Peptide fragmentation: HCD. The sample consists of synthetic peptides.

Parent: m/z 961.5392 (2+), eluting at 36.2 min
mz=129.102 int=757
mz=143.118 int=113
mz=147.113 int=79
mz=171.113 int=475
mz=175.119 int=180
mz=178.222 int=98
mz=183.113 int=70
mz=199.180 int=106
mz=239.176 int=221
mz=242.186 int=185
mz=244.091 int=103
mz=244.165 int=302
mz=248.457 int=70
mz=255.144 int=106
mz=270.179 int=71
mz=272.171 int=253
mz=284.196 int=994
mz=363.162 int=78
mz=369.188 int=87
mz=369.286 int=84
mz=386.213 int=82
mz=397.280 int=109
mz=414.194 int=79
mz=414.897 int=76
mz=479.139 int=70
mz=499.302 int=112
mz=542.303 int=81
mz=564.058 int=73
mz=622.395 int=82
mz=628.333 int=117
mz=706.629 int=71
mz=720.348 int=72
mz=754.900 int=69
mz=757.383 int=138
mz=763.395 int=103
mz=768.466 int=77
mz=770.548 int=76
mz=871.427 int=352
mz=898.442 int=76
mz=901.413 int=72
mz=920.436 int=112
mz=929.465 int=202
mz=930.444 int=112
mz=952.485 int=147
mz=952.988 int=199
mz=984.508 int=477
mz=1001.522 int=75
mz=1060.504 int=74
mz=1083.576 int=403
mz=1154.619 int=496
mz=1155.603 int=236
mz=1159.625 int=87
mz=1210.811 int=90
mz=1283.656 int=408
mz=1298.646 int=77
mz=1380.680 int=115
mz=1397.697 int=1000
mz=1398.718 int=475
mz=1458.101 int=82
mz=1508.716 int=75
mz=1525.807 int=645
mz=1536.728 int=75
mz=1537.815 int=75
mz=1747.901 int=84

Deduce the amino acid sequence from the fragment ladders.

The neutral mass of the precursor (m/z 961.5392, 2+) is 1921.064 Da.

Series: y; read from: C-terminus; start: water plus a proton (19.018):
y1 175.119: +156.101 = R
y2 272.171: +97.052 = P
y3 386.213: +114.042 = N
y4 499.302: +113.089 = L/I
y5 628.333: +129.031 = E
y6 757.383: +129.050 = E
y7 871.427: +114.044 = N
y8 984.508: +113.081 = L/I
y9 1083.576: +99.068 = V
y10 1154.619: +71.043 = A
y11 1283.656: +129.037 = E
y12 1397.697: +114.041 = N
y13 1525.807: +128.110 = K
End of the y ladder to MH+: 396.26 = an unassigned stretch

Here is the b series, read from the N-terminus and starting from a proton (1.007):
b2 171.113: +170.106 = possibly A + V, or G + L/I
b3 284.196: +113.083 = L/I
b4 397.280: +113.084 = L/I
b? 768.466: +371.186 = an unassigned stretch

What the steps support is [170.106 Da]LLKNEAVLNEELNPR; they leave the rest open. Leu and Ile weigh the same, so both are written L.

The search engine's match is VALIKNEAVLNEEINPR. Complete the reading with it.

- VA: calculated 170.106, observed 170.106
Whole peptide: calculated 1921.063 Da, measured 1921.064.

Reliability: 0.99
Fragment matches: y1 at 175.119, y2 at 272.171, y3 at 386.213, y4 at 499.302, y5 at 628.333, y6 at 757.383, y7 at 871.427, y8 at 984.508, y9 at 1083.576, y10 at 1154.619, y11 at 1283.656, y12 at 1397.697, y13 at 1525.807, y13^2 at 763.395, b2 at 171.113, b3 at 284.196, b4 at 397.280, b7 at 768.466, y2-NH3 at 255.144, y3-NH3 at 369.188, y12-NH3 at 1380.680, b6-NH3 at 622.395, a2 at 143.118, a4 at 369.286, int IK at 242.186, int NE at 244.091